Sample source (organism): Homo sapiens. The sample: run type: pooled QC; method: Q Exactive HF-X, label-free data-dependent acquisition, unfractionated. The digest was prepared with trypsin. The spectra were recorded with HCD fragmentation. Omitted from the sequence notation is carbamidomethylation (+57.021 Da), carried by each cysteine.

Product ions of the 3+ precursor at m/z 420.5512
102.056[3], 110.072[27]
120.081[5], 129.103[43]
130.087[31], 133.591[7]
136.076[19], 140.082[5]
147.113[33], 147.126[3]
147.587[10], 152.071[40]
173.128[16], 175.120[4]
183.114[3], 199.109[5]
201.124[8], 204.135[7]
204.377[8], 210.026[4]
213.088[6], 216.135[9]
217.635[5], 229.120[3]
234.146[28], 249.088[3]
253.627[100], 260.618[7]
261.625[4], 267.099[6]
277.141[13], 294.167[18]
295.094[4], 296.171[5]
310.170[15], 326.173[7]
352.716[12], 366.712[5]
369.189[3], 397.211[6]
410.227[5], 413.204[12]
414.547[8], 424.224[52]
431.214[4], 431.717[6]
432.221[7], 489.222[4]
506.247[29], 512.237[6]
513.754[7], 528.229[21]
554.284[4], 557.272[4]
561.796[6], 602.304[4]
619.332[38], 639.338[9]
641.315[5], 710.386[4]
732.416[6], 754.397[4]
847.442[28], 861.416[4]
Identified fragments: no ion series assigned
Top hit: no reliable match